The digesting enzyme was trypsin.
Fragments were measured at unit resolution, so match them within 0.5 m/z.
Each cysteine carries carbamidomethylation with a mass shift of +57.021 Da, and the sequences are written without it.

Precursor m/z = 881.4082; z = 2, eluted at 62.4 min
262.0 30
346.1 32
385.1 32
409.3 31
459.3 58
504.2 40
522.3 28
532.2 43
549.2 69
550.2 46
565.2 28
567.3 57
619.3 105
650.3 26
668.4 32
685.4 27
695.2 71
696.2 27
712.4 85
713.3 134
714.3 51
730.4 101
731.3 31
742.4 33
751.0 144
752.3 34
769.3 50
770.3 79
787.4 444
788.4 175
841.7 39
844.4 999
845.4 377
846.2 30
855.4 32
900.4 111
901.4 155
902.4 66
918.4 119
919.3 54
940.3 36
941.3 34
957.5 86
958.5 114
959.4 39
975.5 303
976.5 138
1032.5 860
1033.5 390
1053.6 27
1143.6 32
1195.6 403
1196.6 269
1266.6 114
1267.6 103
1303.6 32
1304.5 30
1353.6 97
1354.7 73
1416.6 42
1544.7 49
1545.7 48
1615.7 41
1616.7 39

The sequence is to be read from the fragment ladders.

Neutral precursor mass: 1760.802 Da, from m/z 881.4082 at charge 2+.

y ladder, starting at 19.018 for water plus a proton, read from the C-terminus:
y 346.1: +327.1 = a stretch of undetermined residues
y 459.3: +113.2 = L/I
y 619.3: +160.0 = C(+57.02)
y 844.4: +225.1 = perhaps K/Q + P (order unknown)
y 975.5: +131.1 = M
y 1032.5: +57.0 = G
y 1195.6: +163.1 = Y
y 1266.6: +71.0 = A
y 1353.6: +87.0 = S
Between the last y ion and the whole peptide (MH+): 408.2 = a stretch of undetermined residues

b ladder, read from the N-terminal end, beginning with a proton (1.007):
b2 262.0: +261.0 = perhaps C(+57.02) + T, or F + N, or M(+15.99) + N (order unknown)
b3 409.3: +147.3 = F
b5 567.3: +158.0 = perhaps A + S, or G + T (order unknown)
b6 730.4: +163.1 = Y
b8 918.4: +188.0 = perhaps G + M, or S + T (order unknown)
b 1143.6: +225.2 = perhaps K/Q + P (order unknown)
b 1303.6: +160.0 = C(+57.02)
b 1416.6: +113.0 = L/I
b 1544.7: +128.1 = K/Q
b 1615.7: +71.0 = A
Delta (MH+ - H2O - last b): 128.1 = K/Q

The steps fix {261.0}FSAYGM{225.2}CL(K/Q)A(K/Q), where a mass stands for residues that they leave open. Each L may be isoleucine.

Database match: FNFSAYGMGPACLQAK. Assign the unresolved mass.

261.0 Da is FN, whose residues add up to 261.111.
225.2 Da is GPA, whose residues add up to 225.111.
The peptide's calculated mass is 1760.801 Da.

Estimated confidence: 99%
Peak identities:
844.4,y8
1032.5,y10
787.4,y7 or b7
1195.6,y11
1033.5,y10 13C
845.4,y8 13C
975.5,y9
1196.6,y11 13C
901.4,b8-NH3
751.0,y14(2+)
976.5,y9 13C
713.3,b6-NH3
918.4,b8
1266.6,y12
958.5,y9-NH3 or b9-NH3
900.4,b8-H2O
619.3,y5
1267.6,y12 13C
730.4,b6
1353.6,y13
957.5,b9-H2O or y9-H2O
712.4,b6-H2O
770.3,b7-NH3
1354.7,y13 13C
549.2,b5-H2O
902.4,b8-NH3 13C
459.3,y4
567.3,b5
919.3,b8 13C
714.3,b6-NH3 13C
769.3,b7-H2O
1544.7,b14
1545.7,b14 13C
1416.6,b13
1615.7,b15
1616.7,b15 13C
346.1,y3
1143.6,b11
1303.6,b12
731.3,b6 13C
409.3,b3
1304.5,b12 13C
262.0,b2